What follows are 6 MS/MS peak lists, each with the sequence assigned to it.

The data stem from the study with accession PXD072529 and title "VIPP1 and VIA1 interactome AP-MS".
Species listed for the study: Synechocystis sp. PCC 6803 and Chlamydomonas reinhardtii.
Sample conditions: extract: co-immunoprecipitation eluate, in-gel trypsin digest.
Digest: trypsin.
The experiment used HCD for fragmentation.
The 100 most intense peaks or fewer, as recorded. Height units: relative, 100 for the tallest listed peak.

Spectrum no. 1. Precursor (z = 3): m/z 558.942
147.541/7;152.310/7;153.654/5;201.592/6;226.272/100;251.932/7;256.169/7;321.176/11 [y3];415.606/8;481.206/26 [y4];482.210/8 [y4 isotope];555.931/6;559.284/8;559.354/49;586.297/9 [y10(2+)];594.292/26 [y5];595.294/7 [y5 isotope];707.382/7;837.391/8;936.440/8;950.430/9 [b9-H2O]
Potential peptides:
  ESSVTHVNNLIC(+57.02)SSK: probable, 90%
Mods: carbamidomethylation on C12; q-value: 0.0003; Protein: DNA-directed RNA polymerase subunit beta'' (rpoC2, Q7PCJ6); Precursor neutral mass: 1673.804 Da

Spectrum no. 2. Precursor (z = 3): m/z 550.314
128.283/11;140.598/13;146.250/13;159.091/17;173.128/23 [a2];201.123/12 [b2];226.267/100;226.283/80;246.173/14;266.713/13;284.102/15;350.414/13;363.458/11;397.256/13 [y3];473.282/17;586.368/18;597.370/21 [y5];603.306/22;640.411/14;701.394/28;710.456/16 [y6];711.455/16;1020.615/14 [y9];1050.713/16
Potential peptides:
  ISIEDAPNVLTVHLK: probable, 90%
Mods: none; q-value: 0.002; Protein: ubiquitinyl hydrolase 1 (CHLRE_14g629300v5, A0A2K3CYM2); Precursor neutral mass: 1647.920 Da

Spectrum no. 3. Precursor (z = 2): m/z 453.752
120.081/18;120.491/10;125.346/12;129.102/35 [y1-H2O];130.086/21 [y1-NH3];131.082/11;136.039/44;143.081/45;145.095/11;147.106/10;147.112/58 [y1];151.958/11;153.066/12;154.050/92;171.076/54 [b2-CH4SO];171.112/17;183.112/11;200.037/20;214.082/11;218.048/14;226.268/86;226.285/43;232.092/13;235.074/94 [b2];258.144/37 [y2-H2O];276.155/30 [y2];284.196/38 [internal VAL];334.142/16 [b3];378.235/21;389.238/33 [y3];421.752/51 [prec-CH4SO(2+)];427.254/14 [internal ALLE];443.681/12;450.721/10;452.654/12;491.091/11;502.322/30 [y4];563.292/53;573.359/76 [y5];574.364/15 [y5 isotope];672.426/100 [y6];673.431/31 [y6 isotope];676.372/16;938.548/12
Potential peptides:
  SM(+15.99)VALLEK: secure, 99%
Mods: oxidation on M2; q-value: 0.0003; Protein: Large ribosomal subunit protein uL4c (CHLRE_11g479500v5, Q84U22); Precursor neutral mass: 905.489 Da

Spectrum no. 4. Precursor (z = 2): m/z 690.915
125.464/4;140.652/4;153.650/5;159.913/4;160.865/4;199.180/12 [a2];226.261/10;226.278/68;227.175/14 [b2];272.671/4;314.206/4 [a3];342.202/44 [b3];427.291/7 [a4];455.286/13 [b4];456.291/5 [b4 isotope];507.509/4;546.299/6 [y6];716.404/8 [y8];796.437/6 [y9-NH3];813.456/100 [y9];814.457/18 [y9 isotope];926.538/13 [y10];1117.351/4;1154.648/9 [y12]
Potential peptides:
  ILDILPGISGGVAR: probable, 90%
Mods: none; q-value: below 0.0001; Precursor neutral mass: 1379.815 Da

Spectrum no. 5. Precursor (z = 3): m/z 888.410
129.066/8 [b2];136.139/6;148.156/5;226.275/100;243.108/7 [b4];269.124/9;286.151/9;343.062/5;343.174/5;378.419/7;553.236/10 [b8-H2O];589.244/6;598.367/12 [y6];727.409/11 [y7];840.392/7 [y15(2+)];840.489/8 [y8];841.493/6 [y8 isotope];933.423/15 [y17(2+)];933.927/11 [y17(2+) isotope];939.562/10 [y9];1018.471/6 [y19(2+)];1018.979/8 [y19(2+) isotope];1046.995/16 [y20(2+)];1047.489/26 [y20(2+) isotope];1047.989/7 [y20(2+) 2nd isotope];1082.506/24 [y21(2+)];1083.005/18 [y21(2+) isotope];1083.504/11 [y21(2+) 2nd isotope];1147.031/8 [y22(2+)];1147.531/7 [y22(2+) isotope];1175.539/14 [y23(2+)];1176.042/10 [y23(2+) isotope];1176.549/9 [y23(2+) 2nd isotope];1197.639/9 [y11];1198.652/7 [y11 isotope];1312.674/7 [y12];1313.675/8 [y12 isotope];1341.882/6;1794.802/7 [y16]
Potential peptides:
  GAGGAGEAGGLADDDHDEEVLEGGLPVR: secure, 99%
Mods: none; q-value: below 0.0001; Protein: SAP domain-containing protein (CHLRE_15g635650v5, A0A0M5MUP5); Precursor neutral mass: 2662.208 Da

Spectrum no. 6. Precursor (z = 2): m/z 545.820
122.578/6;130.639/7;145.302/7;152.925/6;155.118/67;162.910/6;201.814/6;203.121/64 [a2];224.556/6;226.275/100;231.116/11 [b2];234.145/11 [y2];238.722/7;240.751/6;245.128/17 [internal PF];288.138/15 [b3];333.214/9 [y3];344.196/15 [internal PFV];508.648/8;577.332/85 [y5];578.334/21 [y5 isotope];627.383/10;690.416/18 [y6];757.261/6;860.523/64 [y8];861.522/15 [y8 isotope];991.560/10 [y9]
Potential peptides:
  VMGLLPFVSK: secure, 99%
Mods: none; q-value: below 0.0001; Protein: Small ribosomal subunit protein bS18c (rps18, O20032); Precursor neutral mass: 1089.625 Da